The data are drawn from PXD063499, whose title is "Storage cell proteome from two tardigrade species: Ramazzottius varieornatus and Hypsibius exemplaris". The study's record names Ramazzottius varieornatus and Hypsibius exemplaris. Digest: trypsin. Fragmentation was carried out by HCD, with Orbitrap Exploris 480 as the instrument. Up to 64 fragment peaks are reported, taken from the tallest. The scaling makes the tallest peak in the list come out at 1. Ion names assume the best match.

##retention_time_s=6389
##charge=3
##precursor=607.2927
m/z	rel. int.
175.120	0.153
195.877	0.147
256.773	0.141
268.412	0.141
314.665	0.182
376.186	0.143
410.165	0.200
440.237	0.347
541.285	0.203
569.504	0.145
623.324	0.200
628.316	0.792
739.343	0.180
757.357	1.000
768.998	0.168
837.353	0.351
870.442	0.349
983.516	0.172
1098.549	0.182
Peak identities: y7 = 757.357, y6 = 628.316, b7 = 837.353, y8 = 870.442, y4 = 440.237, y5 = 541.285, b4-H2O = 410.165, y11++ = 623.324, y10 = 1098.549, y6++ = 314.665, y7-H2O = 739.343, y9 = 983.516, y1 = 175.120, internal FDL = 376.186
Proposed peptide: NPTDFFDLLESTGHAR (confidence 0.99)
Mods: none
Theoretical neutral mass: 1818.8537 Da
Intensity explained: 86%
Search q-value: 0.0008
From protein: Vitellogenin (RvY_01073-1, A0A1D1UL42)
Location: 299-314
Measured neutral mass: 1818.856 Da
Residues whose order the peaks leave open: N1-F5, G13-A15